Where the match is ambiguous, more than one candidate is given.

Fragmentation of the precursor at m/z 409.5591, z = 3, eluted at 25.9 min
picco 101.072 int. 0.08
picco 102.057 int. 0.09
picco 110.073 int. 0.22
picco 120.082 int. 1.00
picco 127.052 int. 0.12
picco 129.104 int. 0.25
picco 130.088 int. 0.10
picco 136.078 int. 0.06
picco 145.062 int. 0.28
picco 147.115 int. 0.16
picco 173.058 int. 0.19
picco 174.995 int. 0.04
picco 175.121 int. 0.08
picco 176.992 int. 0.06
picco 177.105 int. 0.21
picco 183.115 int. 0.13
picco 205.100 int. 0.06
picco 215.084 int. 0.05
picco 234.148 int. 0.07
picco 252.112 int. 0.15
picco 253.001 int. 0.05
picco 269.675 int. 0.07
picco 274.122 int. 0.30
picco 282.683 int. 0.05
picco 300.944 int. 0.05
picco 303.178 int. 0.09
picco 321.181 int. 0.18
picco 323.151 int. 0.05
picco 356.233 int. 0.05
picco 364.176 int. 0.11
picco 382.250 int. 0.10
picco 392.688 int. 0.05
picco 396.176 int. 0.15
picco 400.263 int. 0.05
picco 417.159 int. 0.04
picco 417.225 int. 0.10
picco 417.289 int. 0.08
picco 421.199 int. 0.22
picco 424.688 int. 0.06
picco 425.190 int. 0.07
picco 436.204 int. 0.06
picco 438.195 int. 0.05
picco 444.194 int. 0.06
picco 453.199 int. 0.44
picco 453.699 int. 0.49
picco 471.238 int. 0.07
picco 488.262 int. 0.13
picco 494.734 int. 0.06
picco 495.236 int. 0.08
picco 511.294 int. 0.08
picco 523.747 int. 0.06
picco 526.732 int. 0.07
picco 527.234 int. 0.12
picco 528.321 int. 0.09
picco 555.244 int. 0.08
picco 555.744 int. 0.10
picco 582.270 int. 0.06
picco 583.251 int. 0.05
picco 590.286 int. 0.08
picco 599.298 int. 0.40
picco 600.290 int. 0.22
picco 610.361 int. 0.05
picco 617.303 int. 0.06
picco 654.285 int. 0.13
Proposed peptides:
- KGLTQ[Ammonia-loss]VEANQR, unlikely
Measured neutral mass: 1225.655 Da
Annotation:
picco 101.072 int. 0.08 (Imm-Q)
picco 102.057 int. 0.09 (Imm-E)
picco 110.073 int. 0.22 (?)
picco 120.082 int. 1.00 (?)
picco 127.052 int. 0.12 (?)
picco 129.104 int. 0.25 (?)
picco 130.088 int. 0.10 (?)
picco 136.078 int. 0.06 (?)
picco 145.062 int. 0.28 (?)
picco 147.115 int. 0.16 (?)
picco 173.058 int. 0.19 (?)
picco 174.995 int. 0.04 (?)
picco 175.121 int. 0.08 (y_1)
picco 176.992 int. 0.06 (?)
picco 177.105 int. 0.21 (?)
picco 183.115 int. 0.13 (?)
picco 205.100 int. 0.06 (?)
picco 215.084 int. 0.05 (?)
picco 234.148 int. 0.07 (?)
picco 252.112 int. 0.15 (?)
picco 253.001 int. 0.05 (?)
picco 269.675 int. 0.07 (?)
picco 274.122 int. 0.30 (?)
picco 282.683 int. 0.05 (?)
picco 300.944 int. 0.05 (?)
picco 303.178 int. 0.09 (y_2)
picco 321.181 int. 0.18 (?)
picco 323.151 int. 0.05 (?)
picco 356.233 int. 0.05 (?)
picco 364.176 int. 0.11 (?)
picco 382.250 int. 0.10 (b_4-H2O)
picco 392.688 int. 0.05 (?)
picco 396.176 int. 0.15 (?)
picco 400.263 int. 0.05 (b_4)
picco 417.159 int. 0.04 (?)
picco 417.225 int. 0.10 (y_3)
picco 417.289 int. 0.08 (?)
picco 421.199 int. 0.22 (?)
picco 424.688 int. 0.06 (?)
picco 425.190 int. 0.07 (?)
picco 436.204 int. 0.06 (?)
picco 438.195 int. 0.05 (?)
picco 444.194 int. 0.06 (?)
picco 453.199 int. 0.44 (?)
picco 453.699 int. 0.49 (?)
picco 471.238 int. 0.07 (y_4-NH3)
picco 488.262 int. 0.13 (y_4)
picco 494.734 int. 0.06 (?)
picco 495.236 int. 0.08 (?)
picco 511.294 int. 0.08 (b_5)
picco 523.747 int. 0.06 (?)
picco 526.732 int. 0.07 (?)
picco 527.234 int. 0.12 (?)
picco 528.321 int. 0.09 (?)
picco 555.244 int. 0.08 (?)
picco 555.744 int. 0.10 (?)
picco 582.270 int. 0.06 (?)
picco 583.251 int. 0.05 (?)
picco 590.286 int. 0.08 (?)
picco 599.298 int. 0.40 (y_5-H2O)
picco 600.290 int. 0.22 (y_5-NH3)
picco 610.361 int. 0.05 (b_6)
picco 617.303 int. 0.06 (y_5)
picco 654.285 int. 0.13 (?)

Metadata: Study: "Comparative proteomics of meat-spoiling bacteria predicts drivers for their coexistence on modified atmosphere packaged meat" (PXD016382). The peptides come from proteins digested with trypsin. Tandem mass spectra were obtained on Q Exactive HF-X by means of HCD fragmentation.